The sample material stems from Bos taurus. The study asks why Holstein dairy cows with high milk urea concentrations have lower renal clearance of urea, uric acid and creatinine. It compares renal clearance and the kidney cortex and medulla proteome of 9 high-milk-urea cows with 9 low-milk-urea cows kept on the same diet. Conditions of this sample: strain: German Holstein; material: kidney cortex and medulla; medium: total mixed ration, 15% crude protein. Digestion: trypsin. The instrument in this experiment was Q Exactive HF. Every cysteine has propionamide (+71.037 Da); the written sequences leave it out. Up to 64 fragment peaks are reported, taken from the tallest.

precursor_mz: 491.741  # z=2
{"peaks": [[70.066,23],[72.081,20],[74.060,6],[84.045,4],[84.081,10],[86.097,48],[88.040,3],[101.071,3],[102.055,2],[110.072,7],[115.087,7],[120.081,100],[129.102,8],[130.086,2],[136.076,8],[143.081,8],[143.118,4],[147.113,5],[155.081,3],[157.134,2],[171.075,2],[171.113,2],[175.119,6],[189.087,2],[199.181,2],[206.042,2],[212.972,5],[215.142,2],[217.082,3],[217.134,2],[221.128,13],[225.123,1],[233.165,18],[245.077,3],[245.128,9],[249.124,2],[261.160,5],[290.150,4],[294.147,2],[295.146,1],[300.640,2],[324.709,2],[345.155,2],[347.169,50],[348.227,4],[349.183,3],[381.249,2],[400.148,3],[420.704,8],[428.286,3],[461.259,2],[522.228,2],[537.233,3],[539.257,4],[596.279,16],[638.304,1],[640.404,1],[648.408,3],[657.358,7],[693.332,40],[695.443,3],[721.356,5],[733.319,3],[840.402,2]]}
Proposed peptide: AAFPGW[Trp->Kynurenin]SSR - 90%
Formula: C44H63N13O13
Calculated mass: 981.4668 Da
Cleavages seen: 6 of 8
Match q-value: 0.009
Protein match: 2-aminomuconic semialdehyde dehydrogenase (ALDH8A1, Q0P5F9)
Residues: 56-64
Measured neutral mass: 981.467 Da
Stretches of unproven order: none
Identified fragments: 120.081 (immonium F); 347.169 (y6^2); 693.332 (y6); 70.066 (immonium P); 596.279 (y5); 245.128 (int(FP)); 420.704 (y7^2); 143.081 (b2); 115.087 (a2); 175.119 (y1); 539.257 (y4); 290.150 (b3); 155.081 (int(PG)); 349.183 (y3); 217.134 (int(FP-CO)); 522.228 (y4-NH3); 345.155 (int(PGW[Trp->Kynurenin])); 840.402 (y7)